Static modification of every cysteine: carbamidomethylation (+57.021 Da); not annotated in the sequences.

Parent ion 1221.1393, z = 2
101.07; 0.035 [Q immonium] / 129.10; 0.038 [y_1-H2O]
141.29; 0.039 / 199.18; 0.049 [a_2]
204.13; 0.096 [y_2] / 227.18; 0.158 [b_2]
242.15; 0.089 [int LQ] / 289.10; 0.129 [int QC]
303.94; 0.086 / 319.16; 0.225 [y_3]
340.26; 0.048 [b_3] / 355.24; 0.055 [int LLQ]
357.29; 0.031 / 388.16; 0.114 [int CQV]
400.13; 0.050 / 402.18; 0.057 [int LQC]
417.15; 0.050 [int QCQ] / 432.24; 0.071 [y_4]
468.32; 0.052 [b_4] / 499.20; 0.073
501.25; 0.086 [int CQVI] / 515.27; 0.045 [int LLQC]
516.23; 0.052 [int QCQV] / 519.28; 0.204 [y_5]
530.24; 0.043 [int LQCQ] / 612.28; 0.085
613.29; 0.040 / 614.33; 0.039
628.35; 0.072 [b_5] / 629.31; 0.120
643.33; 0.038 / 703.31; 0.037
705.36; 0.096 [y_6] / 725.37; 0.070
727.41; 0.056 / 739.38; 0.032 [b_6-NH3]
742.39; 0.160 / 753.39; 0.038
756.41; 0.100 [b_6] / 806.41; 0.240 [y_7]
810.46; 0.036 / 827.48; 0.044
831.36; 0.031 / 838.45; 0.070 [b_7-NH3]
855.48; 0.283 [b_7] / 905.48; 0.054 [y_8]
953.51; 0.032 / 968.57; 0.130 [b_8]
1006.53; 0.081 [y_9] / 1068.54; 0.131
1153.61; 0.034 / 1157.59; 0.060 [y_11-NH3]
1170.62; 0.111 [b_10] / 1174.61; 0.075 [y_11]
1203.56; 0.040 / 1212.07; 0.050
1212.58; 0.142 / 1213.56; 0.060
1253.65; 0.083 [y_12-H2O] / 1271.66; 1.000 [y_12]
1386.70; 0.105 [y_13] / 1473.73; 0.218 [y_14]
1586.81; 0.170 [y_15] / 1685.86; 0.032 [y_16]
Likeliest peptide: LLLQCQVISDPPATVTWSLN(+0.98)GK
Confidence: very strong, 99%
Elemental formula: C109H177N27O34S
Calculated mass: 2440.2672 Da
Share of listed intensity explained: 75%
Bond coverage: 18 of 21
Precursor neutral mass: 2440.264 Da
Order not shown by the fragments: P12-A13, G21-K22

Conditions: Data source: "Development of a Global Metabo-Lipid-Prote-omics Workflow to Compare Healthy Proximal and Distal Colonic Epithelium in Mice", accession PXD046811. The sample was sourced from Mus musculus. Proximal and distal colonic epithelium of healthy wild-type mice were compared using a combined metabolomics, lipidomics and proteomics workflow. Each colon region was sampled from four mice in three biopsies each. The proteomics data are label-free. Experimental condition: genotype: wild type; health: healthy. The protease here was trypsin. Spectra were acquired by HCD fragmentation; the instrument was Q Exactive HF-X.